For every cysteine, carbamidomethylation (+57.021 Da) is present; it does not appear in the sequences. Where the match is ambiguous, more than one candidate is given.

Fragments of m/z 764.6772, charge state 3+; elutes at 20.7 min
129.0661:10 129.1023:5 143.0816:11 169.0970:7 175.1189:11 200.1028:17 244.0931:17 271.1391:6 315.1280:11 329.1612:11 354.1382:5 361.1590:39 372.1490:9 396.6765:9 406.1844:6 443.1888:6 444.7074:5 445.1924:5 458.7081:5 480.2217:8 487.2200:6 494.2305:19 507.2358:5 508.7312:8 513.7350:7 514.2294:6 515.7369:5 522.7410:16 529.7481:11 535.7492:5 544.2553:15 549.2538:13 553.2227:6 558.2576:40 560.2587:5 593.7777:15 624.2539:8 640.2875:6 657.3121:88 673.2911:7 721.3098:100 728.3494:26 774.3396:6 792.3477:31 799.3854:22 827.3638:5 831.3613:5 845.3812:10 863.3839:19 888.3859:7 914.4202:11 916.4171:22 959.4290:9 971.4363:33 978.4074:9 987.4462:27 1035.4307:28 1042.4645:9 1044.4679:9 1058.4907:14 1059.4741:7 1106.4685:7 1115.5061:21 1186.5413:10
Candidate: GVSYHETAAAAGAAGDAAPAM(+15.99)CAR (very strong, 99%)
Modifications: oxidation on M21
Calculated monoisotopic mass: 2291.0059 Da
Precursor mass error: +1.7 ppm
Intensity explained: 84%
Cleavages seen: 18 of 23
Neutral mass: 2291.010 Da
Peak annotations:
129.0661,int. AG
129.1023,a2
143.0816,int. AA
169.0970,int. AP
175.1189,y1
200.1028,int. AAG
244.0931,int. AGD
271.1391,int. AAAG
315.1280,int. AAGD
329.1612,y6-CH4SO++
361.1590,y6++
396.6765,y7++
406.1844,y3
458.7081,b9++
494.2305,b10++
529.7481,b11++
544.2553,b5
549.2538,b12-H2O++
553.2227,y4
558.2576,b12++
560.2587,y5-CH4SO
593.7777,b13++
624.2539,y5
657.3121,y6-CH4SO
673.2911,b6
721.3098,y6
728.3494,y7-CH4SO
774.3396,b7
792.3477,y7
799.3854,y8-CH4SO
827.3638,b8-H2O
845.3812,b8
863.3839,y8
916.4171,b9
971.4363,y10-CH4SO
978.4074,y9
987.4462,b10
1035.4307,y10
1042.4645,y11-CH4SO
1058.4907,b11
1106.4685,y11
1115.5061,b12
1186.5413,b13

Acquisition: Proteolysis: trypsin. Note that the data were acquired on Q Exactive with HCD fragmentation.